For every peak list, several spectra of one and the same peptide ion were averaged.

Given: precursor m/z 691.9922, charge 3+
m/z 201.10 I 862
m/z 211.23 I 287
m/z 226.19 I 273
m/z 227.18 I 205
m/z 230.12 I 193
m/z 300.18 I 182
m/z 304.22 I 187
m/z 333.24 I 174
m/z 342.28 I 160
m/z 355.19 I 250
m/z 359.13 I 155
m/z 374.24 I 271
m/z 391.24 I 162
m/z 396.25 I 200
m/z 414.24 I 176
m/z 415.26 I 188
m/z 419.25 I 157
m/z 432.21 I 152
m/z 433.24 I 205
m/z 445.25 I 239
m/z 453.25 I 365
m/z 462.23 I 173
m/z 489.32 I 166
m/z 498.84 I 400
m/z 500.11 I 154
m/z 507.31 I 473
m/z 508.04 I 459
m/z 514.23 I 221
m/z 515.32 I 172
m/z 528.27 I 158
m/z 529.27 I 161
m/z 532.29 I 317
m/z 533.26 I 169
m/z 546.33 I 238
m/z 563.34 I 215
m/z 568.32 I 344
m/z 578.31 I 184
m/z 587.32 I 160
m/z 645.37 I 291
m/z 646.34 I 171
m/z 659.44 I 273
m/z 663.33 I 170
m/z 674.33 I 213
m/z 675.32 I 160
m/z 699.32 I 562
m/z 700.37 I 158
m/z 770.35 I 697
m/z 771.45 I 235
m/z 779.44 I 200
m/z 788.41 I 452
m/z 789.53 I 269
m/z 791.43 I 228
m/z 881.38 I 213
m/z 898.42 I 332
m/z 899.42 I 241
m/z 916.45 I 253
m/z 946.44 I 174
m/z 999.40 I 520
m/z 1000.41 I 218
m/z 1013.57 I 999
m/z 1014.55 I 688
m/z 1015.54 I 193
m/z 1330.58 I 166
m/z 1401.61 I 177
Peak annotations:
| m/z | ion |
|---|---|
| 453.25 | y3 |
| 568.32 | y4 |
| 699.32 | y5 |
| 770.35 | y6 |
| 898.42 | y7 |
| 999.40 | y8 |
| 1330.58 | y11 |
| 1401.61 | y12 |
| 201.10 | b2 |
| 300.18 | b3 |
| 881.38 | y7-NH3 |
| 529.27 | b10-H2O++ |
| 645.37 | a6 |
| 700.37 | y5 13C |
| 771.45 | y6 13C |
| 899.42 | y7 13C |
| 1000.41 | y8 13C |
Proposed peptide: AEVPLYASMLTQAMDYDR
ID confidence: 99%
Other candidates: -
Chemical formula: C90H140N22O30S2; Theoretical neutral mass: 2072.9547 Da; Matched intensity: 33%; Bond coverage: 10 of 17; Protein: Antigen 43 (flu, P39180); Protein positions: 708-725; Species: Escherichia coli; Stretches of unproven order: A1-E2, P4-Y6, S8-L10, Y16-R18

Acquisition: The sample under study is from Escherichia coli. MS2 fragmentation method: HCD. Low-resolution MS/MS; allow 0.5 m/z on fragment masses.